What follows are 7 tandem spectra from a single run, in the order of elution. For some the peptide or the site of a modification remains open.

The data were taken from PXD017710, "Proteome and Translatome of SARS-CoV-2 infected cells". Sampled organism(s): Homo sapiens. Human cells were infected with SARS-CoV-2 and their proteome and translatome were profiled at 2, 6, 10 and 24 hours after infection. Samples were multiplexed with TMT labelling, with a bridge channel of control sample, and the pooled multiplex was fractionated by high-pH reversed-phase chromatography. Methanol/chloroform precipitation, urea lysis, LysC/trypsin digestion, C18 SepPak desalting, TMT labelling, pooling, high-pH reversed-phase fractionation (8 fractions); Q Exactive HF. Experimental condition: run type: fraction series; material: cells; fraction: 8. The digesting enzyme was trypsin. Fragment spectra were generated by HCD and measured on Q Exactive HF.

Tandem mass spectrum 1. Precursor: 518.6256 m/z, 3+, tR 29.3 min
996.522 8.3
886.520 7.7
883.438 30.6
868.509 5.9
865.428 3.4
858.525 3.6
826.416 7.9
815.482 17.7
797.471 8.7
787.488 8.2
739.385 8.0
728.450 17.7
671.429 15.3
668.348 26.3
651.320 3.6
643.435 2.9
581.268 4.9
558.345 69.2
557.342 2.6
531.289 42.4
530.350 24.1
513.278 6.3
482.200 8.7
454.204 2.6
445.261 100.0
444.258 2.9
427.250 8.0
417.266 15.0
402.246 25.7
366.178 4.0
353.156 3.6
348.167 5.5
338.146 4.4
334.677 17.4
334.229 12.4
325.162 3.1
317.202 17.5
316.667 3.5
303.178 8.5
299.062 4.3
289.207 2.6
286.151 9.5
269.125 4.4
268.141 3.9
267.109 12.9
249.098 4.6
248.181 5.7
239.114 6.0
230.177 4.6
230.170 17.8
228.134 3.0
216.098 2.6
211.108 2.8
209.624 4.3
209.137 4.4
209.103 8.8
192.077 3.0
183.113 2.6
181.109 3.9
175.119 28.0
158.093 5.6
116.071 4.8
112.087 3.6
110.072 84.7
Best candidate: (+229.16)-SQLLGSAHEVQR
Reliability: confident, 99%
Calculated monoisotopic mass: 1552.8524 Da
Error: +1.6 ppm
Bonds covered: 11 of 11
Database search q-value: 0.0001
Protein's organism: Homo sapiens
Precursor neutral mass: 1552.855 Da
Ions assigned: 110.07 [immonium H]; 112.09 [immonium R-NH3]; 158.09 [y1-NH3]; 175.12 [y1]; 181.11 [internal AH-CO]; 209.10 [internal AH]; 216.10 [internal GSA]; 228.13 [internal VQ]; 230.17 [tag ion]; 239.11 [internal HE-CO]; 249.10 [internal HE-H2O]; 267.11 [internal HE]; 286.15 [y2-NH3]; 289.21 [a1]; 303.18 [y2]; 317.20 [b1]; 334.68 [y5++]; 338.15 [internal AHE]; 348.17 [internal HEV-H2O]; 353.16 [internal GSAH]; 366.18 [internal HEV]; 402.25 [y3]; 417.27 [a2]; 427.25 [b2-H2O]; 445.26 [b2]; 513.28 [y4-H2O]; 530.35 [a3]; 531.29 [y4]; 558.35 [b3]; 643.44 [a4]; 651.32 [y5-NH3]; 668.35 [y5]; 671.43 [b4]; 728.45 [b5]; 739.39 [y6]; 787.49 [a6]; 797.47 [b6-H2O]; 815.48 [b6]; 826.42 [y7]; 858.53 [a7]; 865.43 [y8-H2O]; 868.51 [b7-H2O]; 883.44 [y8]; 886.52 [b7]; 996.52 [y9]

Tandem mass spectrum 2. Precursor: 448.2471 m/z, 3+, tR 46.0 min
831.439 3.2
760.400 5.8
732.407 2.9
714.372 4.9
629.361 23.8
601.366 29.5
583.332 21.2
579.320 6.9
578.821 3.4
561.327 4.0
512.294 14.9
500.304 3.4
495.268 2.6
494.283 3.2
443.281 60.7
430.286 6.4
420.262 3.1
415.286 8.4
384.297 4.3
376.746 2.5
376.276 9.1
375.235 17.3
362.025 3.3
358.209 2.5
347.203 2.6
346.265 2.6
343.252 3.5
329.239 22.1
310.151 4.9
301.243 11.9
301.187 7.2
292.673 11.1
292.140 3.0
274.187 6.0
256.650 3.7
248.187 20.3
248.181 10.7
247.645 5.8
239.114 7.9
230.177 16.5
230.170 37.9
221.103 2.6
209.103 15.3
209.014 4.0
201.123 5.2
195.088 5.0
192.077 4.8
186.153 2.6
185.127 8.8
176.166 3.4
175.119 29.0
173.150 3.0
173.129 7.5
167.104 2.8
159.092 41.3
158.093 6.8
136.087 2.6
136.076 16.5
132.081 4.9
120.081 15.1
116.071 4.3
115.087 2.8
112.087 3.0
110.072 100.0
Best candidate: (+229.16)-VNWMAHTVR
Reliability: confident, 99%
Calculated monoisotopic mass: 1341.7179 Da
Error: +1.2 ppm
Bonds covered: 8 of 8
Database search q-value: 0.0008
Protein's organism: Homo sapiens
Precursor neutral mass: 1341.719 Da
Ions assigned: 110.07 [immonium H]; 112.09 [immonium R-NH3]; 158.09 [y1-NH3]; 159.09 [immonium W]; 173.13 [internal TV-CO]; 175.12 [y1]; 201.12 [internal TV]; 209.10 [internal AH]; 221.10 [internal HT-H2O]; 230.17 [tag ion]; 239.11 [internal HT]; 247.65 [y4-H2O++]; 256.65 [y4++]; 274.19 [y2]; 292.14 [internal AHT-H2O]; 301.24 [a1]; 310.15 [internal AHT]; 329.24 [b1]; 358.21 [y3-NH3]; 375.24 [y3]; 415.29 [a2]; 443.28 [b2]; 494.28 [y4-H2O]; 495.27 [y4-NH3]; 512.29 [y4]; 583.33 [y5]; 601.37 [a3]; 629.36 [b3]; 714.37 [y6]; 732.41 [a4]; 760.40 [b4]; 831.44 [b5]

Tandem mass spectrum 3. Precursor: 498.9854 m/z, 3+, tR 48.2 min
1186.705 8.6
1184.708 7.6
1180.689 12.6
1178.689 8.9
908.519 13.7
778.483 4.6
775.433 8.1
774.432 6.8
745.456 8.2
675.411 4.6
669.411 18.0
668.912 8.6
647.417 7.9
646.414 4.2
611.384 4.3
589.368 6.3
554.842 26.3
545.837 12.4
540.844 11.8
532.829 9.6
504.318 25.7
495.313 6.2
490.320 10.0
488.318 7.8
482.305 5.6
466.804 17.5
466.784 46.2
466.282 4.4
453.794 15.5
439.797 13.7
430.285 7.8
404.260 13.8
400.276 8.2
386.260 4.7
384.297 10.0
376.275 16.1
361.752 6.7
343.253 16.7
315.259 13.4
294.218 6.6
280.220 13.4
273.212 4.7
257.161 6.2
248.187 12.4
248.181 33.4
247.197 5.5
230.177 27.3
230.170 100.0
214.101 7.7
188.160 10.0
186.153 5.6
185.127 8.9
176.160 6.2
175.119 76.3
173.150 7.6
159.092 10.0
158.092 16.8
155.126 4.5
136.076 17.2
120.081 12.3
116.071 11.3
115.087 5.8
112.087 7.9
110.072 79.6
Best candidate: (+229.16)-K(+229.16)YGVTTIVR
Reliability: possible, 50%
Lower-ranked matches: (+229.16)-K(+229.16)YGVTTLVR, possible, 50%
The I/L forms fit the peaks equally well.
Precursor neutral mass: 1493.934 Da
Ions assigned, assuming the first: 112.09 [immonium R-NH3]; 136.08 [immonium Y]; 158.09 [y1-NH3]; 175.12 [y1]; 230.17 [tag ion]; 257.16 [y2-NH3]; 294.22 [b1++]; 404.26 [b3++]; 453.79 [b4++]; 488.32 [y4]; 495.31 [b5-H2O++]; 504.32 [b5++]; 545.84 [b6-H2O++]; 554.84 [b6++]; 589.37 [y5]; 611.38 [b7++]; 745.46 [y7]; 908.52 [y8]

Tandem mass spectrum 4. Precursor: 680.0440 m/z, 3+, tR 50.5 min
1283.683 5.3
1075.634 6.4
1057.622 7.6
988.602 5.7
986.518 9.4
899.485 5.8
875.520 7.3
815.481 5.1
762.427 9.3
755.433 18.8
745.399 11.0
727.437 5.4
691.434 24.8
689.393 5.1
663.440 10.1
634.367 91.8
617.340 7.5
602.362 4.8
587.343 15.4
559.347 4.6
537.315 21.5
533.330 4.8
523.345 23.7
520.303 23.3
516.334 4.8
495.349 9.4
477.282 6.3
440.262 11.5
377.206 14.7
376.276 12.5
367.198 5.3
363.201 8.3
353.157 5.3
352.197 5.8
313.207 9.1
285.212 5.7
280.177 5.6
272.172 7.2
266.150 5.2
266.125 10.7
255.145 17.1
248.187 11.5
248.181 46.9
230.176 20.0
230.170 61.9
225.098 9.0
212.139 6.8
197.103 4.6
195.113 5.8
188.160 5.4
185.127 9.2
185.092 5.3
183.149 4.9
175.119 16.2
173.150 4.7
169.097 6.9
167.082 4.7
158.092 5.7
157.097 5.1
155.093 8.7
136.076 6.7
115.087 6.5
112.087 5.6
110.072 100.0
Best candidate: (+229.16)-M(+15.99)PLPAPSLSHQPPPAPR
Reliability: confident, 99%
Calculated monoisotopic mass: 2037.1033 Da
Error: +3.4 ppm
Bonds covered: 11 of 16
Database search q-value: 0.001
Protein's organism: Homo sapiens
Precursor neutral mass: 2037.110 Da
Ions assigned: 110.07 [immonium H]; 112.09 [immonium R-NH3]; 157.10 [internal PS-CO]; 158.09 [y1-NH3]; 167.08 [internal PS-H2O]; 169.10 [internal PA]; 175.12 [y1]; 185.09 [internal PS]; 195.11 [internal PP]; 197.10 [internal SH-CO]; 225.10 [internal SH]; 230.17 [tag ion]; 255.15 [y2-NH3]; 266.13 [internal HQ]; 266.15 [internal PAP]; 272.17 [y2]; 353.16 [internal SHQ]; 363.20 [internal PPPA]; 377.21 [b1]; 440.26 [y4]; 523.35 [b3-CH4SO]; 537.32 [y5]; 559.35 [a3]; 587.34 [b3]; 617.34 [y6-NH3]; 634.37 [y6]; 691.43 [b5-CH4SO]; 727.44 [a5]; 745.40 [y7-NH3]; 755.43 [b5]; 762.43 [y7]; 875.52 [b7-CH4SO]; 899.49 [y8]; 986.52 [y9]; 988.60 [b8-CH4SO]; 1075.63 [b9-CH4SO]; 1283.68 [y12]

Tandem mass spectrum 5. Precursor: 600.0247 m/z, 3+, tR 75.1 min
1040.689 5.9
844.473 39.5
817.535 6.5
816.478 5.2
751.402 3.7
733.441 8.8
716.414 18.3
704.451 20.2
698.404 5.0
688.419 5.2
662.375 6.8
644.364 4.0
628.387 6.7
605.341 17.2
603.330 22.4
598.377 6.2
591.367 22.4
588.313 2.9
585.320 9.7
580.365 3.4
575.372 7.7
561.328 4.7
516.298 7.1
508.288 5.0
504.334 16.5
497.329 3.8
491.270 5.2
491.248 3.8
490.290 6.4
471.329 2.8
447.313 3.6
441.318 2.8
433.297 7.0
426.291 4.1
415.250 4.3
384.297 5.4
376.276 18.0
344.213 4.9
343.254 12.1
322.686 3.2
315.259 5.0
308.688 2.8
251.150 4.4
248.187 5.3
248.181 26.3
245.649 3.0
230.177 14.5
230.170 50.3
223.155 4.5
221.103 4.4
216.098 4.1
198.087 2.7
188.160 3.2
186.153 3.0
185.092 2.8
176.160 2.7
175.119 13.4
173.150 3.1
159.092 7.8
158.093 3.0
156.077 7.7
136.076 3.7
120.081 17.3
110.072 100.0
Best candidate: (+229.16)-NATSLQHLLSGAK(+229.16)
Reliability: confident, 99%
Calculated monoisotopic mass: 1797.0514 Da
Error: +0.5 ppm
Bonds covered: 12 of 12
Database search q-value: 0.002
Protein's organism: Homo sapiens
Precursor neutral mass: 1797.052 Da
Ions assigned: 110.07 [immonium H]; 198.09 [internal SGA-H2O]; 216.10 [internal SGA]; 223.16 [internal HL-CO]; 230.17 [tag ion]; 251.15 [internal HL]; 344.21 [b1]; 376.28 [y1]; 415.25 [b2]; 447.31 [y2]; 491.27 [b7++]; 504.33 [y3]; 516.30 [b3]; 585.32 [b4-H2O]; 591.37 [y4]; 598.38 [y9++]; 603.33 [b4]; 688.42 [a5]; 698.40 [b5-H2O]; 704.45 [y5]; 716.41 [b5]; 816.48 [a6]; 817.54 [y6]; 844.47 [b6]

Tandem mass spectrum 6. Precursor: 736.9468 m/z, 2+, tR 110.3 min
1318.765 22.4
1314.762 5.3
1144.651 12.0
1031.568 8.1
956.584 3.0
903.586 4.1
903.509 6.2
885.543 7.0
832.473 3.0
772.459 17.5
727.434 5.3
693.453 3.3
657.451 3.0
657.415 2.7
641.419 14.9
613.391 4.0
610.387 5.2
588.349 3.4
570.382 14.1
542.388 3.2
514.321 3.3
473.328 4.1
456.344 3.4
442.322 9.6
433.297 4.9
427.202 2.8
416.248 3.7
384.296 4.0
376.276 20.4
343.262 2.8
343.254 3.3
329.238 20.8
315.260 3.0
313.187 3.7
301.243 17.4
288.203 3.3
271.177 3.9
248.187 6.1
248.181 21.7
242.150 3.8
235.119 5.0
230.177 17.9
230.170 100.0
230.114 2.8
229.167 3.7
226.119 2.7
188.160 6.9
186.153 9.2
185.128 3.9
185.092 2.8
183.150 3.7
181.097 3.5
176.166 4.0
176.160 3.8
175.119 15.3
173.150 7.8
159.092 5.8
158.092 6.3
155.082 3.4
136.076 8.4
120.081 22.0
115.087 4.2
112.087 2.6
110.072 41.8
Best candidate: (+229.16)-VLQAMLATQLR
Reliability: confident, 99%
Calculated monoisotopic mass: 1471.8748 Da
Error: +2.9 ppm
Bonds covered: 9 of 10
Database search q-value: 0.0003
Protein's organism: Homo sapiens
Precursor neutral mass: 1471.879 Da
Ions assigned: 112.09 [immonium R-NH3]; 158.09 [y1-NH3]; 175.12 [y1]; 230.17 [tag ion]; 271.18 [y2-NH3]; 288.20 [y2]; 301.24 [a1]; 313.19 [internal LQA]; 329.24 [b1]; 442.32 [b2]; 542.39 [a3]; 570.38 [b3]; 588.35 [y5]; 641.42 [b4]; 772.46 [b5]; 832.47 [y7]; 885.54 [b6]; 903.51 [y8]; 956.58 [b7]; 1031.57 [y9]; 1144.65 [y10]

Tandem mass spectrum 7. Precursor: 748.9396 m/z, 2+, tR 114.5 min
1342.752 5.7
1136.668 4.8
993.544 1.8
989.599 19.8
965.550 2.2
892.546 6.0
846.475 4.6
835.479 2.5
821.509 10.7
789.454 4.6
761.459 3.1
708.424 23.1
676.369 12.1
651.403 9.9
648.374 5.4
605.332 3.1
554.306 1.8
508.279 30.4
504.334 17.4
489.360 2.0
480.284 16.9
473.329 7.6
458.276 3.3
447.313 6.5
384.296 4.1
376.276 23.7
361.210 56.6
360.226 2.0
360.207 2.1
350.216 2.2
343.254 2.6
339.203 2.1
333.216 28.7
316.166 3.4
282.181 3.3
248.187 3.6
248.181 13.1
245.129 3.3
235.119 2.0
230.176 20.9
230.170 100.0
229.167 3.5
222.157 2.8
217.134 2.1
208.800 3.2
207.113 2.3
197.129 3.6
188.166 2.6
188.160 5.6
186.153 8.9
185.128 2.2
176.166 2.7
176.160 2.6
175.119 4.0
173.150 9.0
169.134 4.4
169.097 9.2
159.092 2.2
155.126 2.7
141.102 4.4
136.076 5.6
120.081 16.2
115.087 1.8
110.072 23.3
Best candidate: (+229.16)-MFPALGFGAK(+229.16)
Reliability: confident, 99%
Calculated monoisotopic mass: 1495.8627 Da
Error: +1.3 ppm
Bonds covered: 9 of 9
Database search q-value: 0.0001
Precursor neutral mass: 1495.865 Da
Ions assigned: 120.08 [immonium F]; 141.10 [internal PA-CO]; 169.10 [internal PA]; 185.13 [internal AL]; 217.13 [internal FP-CO]; 230.17 [tag ion]; 245.13 [internal FP]; 282.18 [internal PAL]; 316.17 [internal FPA]; 333.22 [a1]; 339.20 [internal PALG]; 361.21 [b1]; 376.28 [y1]; 447.31 [y2]; 480.28 [a2]; 504.33 [y3]; 508.28 [b2]; 605.33 [b3]; 648.37 [a4]; 651.40 [y4]; 676.37 [b4]; 708.42 [y5]; 761.46 [a5]; 789.45 [b5]; 821.51 [y6]; 846.48 [b6]; 892.55 [y7]; 965.55 [a7]; 989.60 [y8]; 993.54 [b7]; 1136.67 [y9]